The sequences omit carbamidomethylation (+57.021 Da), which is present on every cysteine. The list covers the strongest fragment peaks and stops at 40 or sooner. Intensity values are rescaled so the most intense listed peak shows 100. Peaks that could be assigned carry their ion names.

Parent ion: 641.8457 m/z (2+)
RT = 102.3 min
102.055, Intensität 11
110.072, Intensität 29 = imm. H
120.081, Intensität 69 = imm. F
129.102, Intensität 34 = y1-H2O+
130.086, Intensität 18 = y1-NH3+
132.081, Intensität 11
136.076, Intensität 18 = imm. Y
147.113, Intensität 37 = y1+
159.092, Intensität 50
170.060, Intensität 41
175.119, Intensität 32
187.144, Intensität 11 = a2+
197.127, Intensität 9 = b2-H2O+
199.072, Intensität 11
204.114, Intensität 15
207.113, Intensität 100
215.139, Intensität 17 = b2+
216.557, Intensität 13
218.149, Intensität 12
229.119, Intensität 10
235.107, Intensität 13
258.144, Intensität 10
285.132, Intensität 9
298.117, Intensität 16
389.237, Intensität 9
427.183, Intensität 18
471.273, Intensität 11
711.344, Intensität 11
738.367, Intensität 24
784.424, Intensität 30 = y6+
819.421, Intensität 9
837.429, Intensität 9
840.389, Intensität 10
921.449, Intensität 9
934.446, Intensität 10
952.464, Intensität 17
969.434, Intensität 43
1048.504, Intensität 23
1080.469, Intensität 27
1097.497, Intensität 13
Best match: ITFHPYYTIK, 90%
Molecular formula: C64H91N13O15; Error: +0.8 ppm; Bond coverage: 3 of 9; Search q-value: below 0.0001; Taxon: Homo sapiens; Precursor neutral mass: 1281.677 Da

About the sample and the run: Sampled organism(s): Homo sapiens. Experimental condition: material: brain tissue; clinical group: idiopathic Parkinson's disease. Proteolysis was carried out with trypsin. Acquisition details: instrument Q Exactive HF, fragmentation HCD.